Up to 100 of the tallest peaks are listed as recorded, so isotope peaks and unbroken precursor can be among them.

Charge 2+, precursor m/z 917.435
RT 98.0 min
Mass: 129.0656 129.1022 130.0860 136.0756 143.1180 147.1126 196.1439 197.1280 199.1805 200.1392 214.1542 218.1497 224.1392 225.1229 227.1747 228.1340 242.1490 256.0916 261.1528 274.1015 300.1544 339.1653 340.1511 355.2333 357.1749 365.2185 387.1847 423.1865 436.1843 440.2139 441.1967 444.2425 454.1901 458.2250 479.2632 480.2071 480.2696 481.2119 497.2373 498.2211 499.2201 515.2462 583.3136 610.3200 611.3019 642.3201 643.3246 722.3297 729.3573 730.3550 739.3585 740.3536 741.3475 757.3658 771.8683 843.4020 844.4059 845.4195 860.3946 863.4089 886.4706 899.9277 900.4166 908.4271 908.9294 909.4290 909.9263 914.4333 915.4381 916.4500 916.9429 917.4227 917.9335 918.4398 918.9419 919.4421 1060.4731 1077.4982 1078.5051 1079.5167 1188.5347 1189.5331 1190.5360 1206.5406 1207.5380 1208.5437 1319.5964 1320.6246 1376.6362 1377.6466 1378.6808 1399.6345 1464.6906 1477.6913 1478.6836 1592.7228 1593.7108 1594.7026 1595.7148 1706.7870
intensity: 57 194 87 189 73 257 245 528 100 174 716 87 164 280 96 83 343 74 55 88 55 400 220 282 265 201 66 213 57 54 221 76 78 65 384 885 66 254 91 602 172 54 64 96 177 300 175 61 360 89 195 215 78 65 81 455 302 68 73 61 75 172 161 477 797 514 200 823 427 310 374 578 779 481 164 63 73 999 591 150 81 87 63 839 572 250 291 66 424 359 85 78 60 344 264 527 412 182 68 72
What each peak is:
147.1126	y1
218.1497	y2
365.2185	y3
479.2632	y4
642.3201	y5
729.3573	y6
843.4020	y7
914.4333	y8
1077.4982	y9
1206.5406	y10
1376.6362	y12
1477.6913	y13
739.3585	y13^2
1592.7228	y14
242.1490	b2
357.1749	b3
458.2250	b4
515.2462	b5
757.3658	b7
129.1022	y1-18
130.0860	y1-17
200.1392	y2-18
1060.4731	y9-17
1188.5347	y10-18
224.1392	b2-18
225.1229	b2-17
339.1653	b3-18
340.1511	b3-17
440.2139	b4-18
441.1967	b4-17
497.2373	b5-18
498.2211	b5-17
610.3200	b6-18
611.3019	b6-17
740.3536	b7-17
214.1542	a2
908.4271	precursor-18^2
908.9294	precursor-17^2
256.0916	DTG-18 internal
274.1015	DTG internal
300.1544	GLE internal
387.1847	LDTG internal
436.1843	YANS internal
136.0756	imm(Y)
480.2696	y4 13C
499.2201	b5-17 13C
643.3246	y5 13C
730.3550	y6 13C
844.4059	y7 13C
909.4290	precursor-17^2 13C
909.9263	precursor-17^2 13C2
915.4381	y8 13C
1078.5051	y9 13C
1079.5167	y9 13C2
1189.5331	y10-18 13C
1190.5360	y10-18 13C2
1207.5380	y10 13C
1208.5437	y10 13C2
1377.6466	y12 13C
1478.6836	y13 13C
Proposed peptides:
- QLDTGLEYANSYNFAK, 99%
Modified residues: none
Matched intensity: 68%
Cleavages seen: 14 of 15
Source protein: Breast cancer type 1 susceptibility protein (BRCA1, P38398)
Residues: 94-109
Neutral mass: 1832.855 Da
Residues whose order the peaks leave open: Q1-L2

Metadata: This one is from Homo sapiens. The peptide ions were fragmented by HCD.